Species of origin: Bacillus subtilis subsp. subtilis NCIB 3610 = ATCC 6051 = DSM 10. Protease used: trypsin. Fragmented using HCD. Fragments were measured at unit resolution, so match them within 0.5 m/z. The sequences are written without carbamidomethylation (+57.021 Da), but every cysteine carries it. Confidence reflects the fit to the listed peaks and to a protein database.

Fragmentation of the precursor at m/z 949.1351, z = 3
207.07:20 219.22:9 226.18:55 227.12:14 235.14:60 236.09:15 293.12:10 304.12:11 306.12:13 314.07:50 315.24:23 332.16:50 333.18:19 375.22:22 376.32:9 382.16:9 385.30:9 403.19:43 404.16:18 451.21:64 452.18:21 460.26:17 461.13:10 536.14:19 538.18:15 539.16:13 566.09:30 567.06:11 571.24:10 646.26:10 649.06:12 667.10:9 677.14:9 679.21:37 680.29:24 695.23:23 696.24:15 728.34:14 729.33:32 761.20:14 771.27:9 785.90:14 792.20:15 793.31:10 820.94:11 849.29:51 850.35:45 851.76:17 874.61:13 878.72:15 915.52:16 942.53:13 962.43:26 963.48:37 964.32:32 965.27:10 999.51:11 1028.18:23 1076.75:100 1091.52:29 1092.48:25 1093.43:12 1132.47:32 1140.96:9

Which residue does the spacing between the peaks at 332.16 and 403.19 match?
The gap amounts to 71.03; the matching residue is alanine (A) at residue mass 71.04.

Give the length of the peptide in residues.
Peptide length = 24 residues.

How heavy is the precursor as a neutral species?
Take the m/z, subtract 1.00728, multiply what remains by 3, and you get 2844.383 Da.

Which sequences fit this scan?
PSFAYEPKPHWDIADELGILDFER (confident)

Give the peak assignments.
226.18 -> y3 2+, 304.12 -> y2, 314.07 -> b3-H2O, 332.16 -> b3, 403.19 -> b4, 451.21 -> y3, 452.18 -> y3 isotope, 566.09 -> y4 or b5, 677.14 -> b6-H2O, 679.21 -> y5, 695.23 -> b6, 728.34 -> b12 2+, 792.20 -> b7 or y6, 849.29 -> y7, 942.53 -> b16 2+, 962.43 -> y8, 963.48 -> y16 2+, 1091.52 -> y9, 1092.48 -> y9 isotope, 1140.96 -> y19 2+ or b20 2+

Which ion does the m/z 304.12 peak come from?
The signal at m/z 304.12 corresponds to y2, namely the last 2 residues (ER), charge 1+.

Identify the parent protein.
Serine--tRNA ligase (serS, P37464), residues 131 to 154.

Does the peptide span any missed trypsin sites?
No missed sites.